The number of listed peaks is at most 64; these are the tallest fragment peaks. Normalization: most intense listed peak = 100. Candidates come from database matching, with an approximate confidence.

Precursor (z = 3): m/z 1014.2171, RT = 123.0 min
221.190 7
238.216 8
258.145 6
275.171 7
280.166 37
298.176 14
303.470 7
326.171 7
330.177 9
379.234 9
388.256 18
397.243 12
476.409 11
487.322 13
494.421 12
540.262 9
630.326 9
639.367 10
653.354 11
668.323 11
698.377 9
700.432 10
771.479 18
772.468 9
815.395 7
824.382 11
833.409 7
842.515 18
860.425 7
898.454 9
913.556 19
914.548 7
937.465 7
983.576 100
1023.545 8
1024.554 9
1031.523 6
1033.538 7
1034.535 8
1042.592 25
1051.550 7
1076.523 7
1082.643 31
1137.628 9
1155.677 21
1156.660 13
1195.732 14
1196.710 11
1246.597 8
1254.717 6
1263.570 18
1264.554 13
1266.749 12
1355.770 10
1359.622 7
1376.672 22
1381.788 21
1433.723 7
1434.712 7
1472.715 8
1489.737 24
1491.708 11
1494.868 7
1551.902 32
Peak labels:
- 275.171: y2
- 388.256: y3
- 487.322: y4
- 700.432: y6
- 771.479: y7
- 842.515: y8
- 913.556: y9
- 1042.592: y10
- 1155.677: y11
- 1254.717: y12
- 1355.770: y13
- 1551.902: y15
- 630.326: b6
- 1263.570: b12
- 1376.672: b13
- 1489.737: b14
- 258.145: y2-NH3
- 1359.622: b13-NH3
- 1472.715: b14-NH3
- 280.166: int PVT-H2O
- 298.176: int PVT
- 397.243: int PVTV
Leading candidate: IGMTQVFAENGDLIPVTVIEAAANVVLQK (confidence 0.99)
Theoretical neutral mass: 3039.6315 Da
Source protein: Large ribosomal subunit protein uL3 (rplC, A0ABN3ZFE3)
Location: 10-38
Observed mass: 3039.629 Da
Order taken from the database: I1-V6, F7-D12, P15-V16, N24-V25, Q28-K29
Probable second peptide in the scan: FSIEGLDALVPVLDDIIAK, charge 2, m/z 1014.57; its peaks: b8 833.409, y9 983.576, y10 1082.643, y11 1195.732, y13 1381.788

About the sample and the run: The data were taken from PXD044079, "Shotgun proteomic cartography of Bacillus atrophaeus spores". Origin (species): Bacillus atrophaeus ATCC 9372. Cleaved with trypsin. Source instrument: Q Exactive HF.